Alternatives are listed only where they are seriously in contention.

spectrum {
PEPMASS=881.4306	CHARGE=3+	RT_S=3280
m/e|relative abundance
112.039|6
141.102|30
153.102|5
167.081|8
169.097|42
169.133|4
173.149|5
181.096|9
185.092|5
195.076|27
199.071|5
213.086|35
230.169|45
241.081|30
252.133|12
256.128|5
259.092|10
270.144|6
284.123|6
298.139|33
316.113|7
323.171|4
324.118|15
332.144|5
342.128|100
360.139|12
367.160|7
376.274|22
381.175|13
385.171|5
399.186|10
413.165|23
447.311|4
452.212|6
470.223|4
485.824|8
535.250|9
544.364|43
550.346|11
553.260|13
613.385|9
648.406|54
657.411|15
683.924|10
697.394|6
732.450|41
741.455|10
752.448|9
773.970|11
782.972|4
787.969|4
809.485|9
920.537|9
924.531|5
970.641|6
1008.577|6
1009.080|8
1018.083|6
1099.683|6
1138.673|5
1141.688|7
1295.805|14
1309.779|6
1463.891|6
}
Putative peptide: (ac)-SETAPAET(ph)ATPAPVEK(tmt)S(ph)PAK(tmt) 0.80 / (ac)-SETAPAETAT(ph)PAPVEK(tmt)S(ph)PAK(tmt) 0.20
Protein's organism: Homo sapiens
Observed mass: 2641.270 Da
Annotation (best match): 376.274 y1+ +K(tmt), 447.311 y2+ +A, 544.364 y3+ +P, 697.394 y8++, 259.092 b2+ +(ac)-SE, 360.139 b3+ +T, 613.385 y4-H3PO4+, 970.641 y5-H3PO4+, 485.824 y5-H3PO4++, 1099.683 y6-H3PO4+, 550.346 y6-H3PO4++, 1295.805 y8-H3PO4+, 648.406 y8-H3PO4++, 683.924 y9-H3PO4++, 1463.891 y10-H3PO4+, 732.450 y10-H3PO4++, 782.972 y11-H3PO4++, 241.081 b2-H2O+, 342.128 b3-H2O+, 413.165 b4-H2O+, 332.144 a3+, 141.102 internal AP-CO, 169.097 internal AP, 252.133 internal TAP-H2O, 270.144 internal TAP, 298.139 internal PAE, 399.186 internal ETAP, 230.169 cleaved tag

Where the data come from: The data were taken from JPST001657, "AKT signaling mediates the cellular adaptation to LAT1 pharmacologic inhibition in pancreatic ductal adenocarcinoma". In terms of species, the sample is from Homo sapiens. The digest was prepared with trypsin. The instrument in this experiment was Q Exactive.